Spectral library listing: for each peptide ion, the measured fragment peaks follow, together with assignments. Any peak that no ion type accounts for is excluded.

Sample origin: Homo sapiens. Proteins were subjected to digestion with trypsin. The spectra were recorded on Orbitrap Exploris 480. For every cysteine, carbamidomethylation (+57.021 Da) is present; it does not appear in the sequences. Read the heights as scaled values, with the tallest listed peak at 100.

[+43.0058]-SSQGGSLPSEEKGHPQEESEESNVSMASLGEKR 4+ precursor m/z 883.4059
101.07 9 imm(Q)
131.05 14 b1
200.07 10 b2-H2O
216.10 13 internal SQ
303.21 15 y2
403.16 12 b4
460.18 11 b5
489.28 18 y4
489.75 14 y9²⁺
529.20 15 b6-H2O
547.21 10 b6
602.36 10 y5
642.28 12 b7-H2O
689.40 25 y6
702.99 20 y19³⁺
760.44 31 y7
825.38 15 b16²⁺
850.90 21 y32⁴⁺
851.15 33 y32⁴⁺+i
851.40 32 y32⁴⁺+2i
868.40 12 y16-NH3²⁺
878.91 9 p-H2O⁴⁺
879.15 39 p-NH3⁴⁺
879.40 55 p-NH3⁴⁺+i
891.48 22 y8
957.78 100 y26³⁺
978.51 61 y9
995.48 19 y27³⁺
1024.48 10 y28³⁺
1043.49 20 y29³⁺
1053.99 23 y19²⁺
1062.50 52 y30³⁺
1077.57 8 y10
1227.52 19 b23²⁺
1436.16 8 y26²⁺
Probability correct: 0.85